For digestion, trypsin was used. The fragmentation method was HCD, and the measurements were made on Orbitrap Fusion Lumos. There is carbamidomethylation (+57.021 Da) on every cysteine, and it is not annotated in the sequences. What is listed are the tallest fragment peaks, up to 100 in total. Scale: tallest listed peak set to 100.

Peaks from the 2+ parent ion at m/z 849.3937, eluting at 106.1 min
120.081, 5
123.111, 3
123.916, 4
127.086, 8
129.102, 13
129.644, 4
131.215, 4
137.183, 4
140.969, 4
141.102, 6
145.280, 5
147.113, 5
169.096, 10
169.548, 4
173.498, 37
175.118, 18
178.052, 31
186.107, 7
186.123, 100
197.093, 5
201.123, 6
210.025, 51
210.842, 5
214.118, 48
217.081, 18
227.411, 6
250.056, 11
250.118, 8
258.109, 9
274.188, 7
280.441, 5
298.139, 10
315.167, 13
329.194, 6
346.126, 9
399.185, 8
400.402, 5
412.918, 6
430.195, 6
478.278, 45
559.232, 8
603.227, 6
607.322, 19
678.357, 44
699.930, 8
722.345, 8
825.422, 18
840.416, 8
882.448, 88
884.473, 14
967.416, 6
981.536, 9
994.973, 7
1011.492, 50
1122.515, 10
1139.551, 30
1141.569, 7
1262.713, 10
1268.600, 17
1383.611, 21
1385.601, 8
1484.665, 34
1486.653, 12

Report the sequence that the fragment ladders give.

The precursor is at m/z 849.3937, its charge is 2+, and its neutral mass is 1696.773 Da.

Stepping through the y ions from the C-terminus, beginning from water plus a proton (19.018):
y1 175.118: +156.100 = R
y2 274.188: +99.070 = V
y4 478.278: +204.090 = a gap that could be F + G
y5 607.322: +129.044 = E
y6 678.357: +71.035 = A
y7 825.422: +147.065 = F
y8 882.448: +57.026 = G
y9 1011.492: +129.044 = E
y10 1139.551: +128.059 = Q
y11 1268.600: +129.049 = E
y12 1383.611: +115.011 = D
y13 1484.665: +101.054 = T
From the last y ion to the intact peptide (MH+): 213.12 = a gap that could be G + R, or N + V

The b ions, taken from the N-terminus, build up from a proton (1.007):
b2 214.118: +213.111 = a gap that could be G + R, or N + V
b3 315.167: +101.049 = T
b4 430.195: +115.028 = D
b5 559.232: +129.037 = E

The steps fix {213.111}TDEQEGFAE{204.090}VR, where a mass stands for residues that they leave open.

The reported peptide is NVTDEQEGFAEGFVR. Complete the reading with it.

213.111 Da is NV, whose residues add up to 213.111.
204.090 Da is GF, whose residues add up to 204.090.
Total: 1696.769 Da calculated, 1696.773 Da from the precursor.

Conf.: secure, 99%
Fragment annotation:
  120.08 Imm-F
  175.12 y1
  186.12 a2
  197.09 b2-NH3
  201.12 int(VT)
  214.12 b2
  217.08 int(TD)
  258.11 int(EQ)
  274.19 y2
  298.14 b3-NH3
  315.17 b3
  346.13 int(TDE)
  430.20 b4
  478.28 y4
  559.23 b5
  607.32 y5
  678.36 y6
  825.42 y7
  882.45 y8
  1011.49 y9
  1122.52 y10-NH3
  1139.55 y10
  1268.60 y11
  1383.61 y12
  1484.67 y13